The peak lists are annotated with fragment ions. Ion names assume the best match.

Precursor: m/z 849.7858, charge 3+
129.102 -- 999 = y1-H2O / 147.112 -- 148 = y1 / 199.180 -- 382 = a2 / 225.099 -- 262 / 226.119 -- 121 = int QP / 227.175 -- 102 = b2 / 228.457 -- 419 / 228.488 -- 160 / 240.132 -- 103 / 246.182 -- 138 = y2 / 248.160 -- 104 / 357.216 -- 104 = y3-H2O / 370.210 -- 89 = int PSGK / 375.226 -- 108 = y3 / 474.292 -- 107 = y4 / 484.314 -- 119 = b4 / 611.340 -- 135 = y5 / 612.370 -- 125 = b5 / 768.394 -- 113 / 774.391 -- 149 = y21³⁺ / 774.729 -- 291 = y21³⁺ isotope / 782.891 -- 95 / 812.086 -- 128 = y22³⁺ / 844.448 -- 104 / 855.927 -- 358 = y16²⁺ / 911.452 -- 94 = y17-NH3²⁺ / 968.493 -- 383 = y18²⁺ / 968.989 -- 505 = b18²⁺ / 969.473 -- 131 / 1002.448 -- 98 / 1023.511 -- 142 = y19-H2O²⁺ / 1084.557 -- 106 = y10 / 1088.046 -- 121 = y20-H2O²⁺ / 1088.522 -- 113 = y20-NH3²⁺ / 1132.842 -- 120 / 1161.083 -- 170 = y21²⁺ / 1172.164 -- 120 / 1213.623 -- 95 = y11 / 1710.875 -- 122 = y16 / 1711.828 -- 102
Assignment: IIKEQPQPSGKQESGSEIHVEVK
How sure: very strong
Modified residues: none | Calculated monoisotopic mass: 2546.3340 Da | Intensity explained: 74% | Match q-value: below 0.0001 | Protein: Proliferation marker protein Ki-67 (MKI67, P46013) | Neutral mass: 2546.336 Da | Stretches of unproven order: K3-E4, P6-Q7, P8-Q12, S14-I18

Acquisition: Sampled organism(s): Homo sapiens. Conditions of this sample: strain: HEK-293T; material: nuclear extract; extract: mNeonGreen-Trap immunoprecipitation. The peptides result from digestion with trypsin. The fragmentation method was HCD, and the measurements were made on Orbitrap Exploris 480.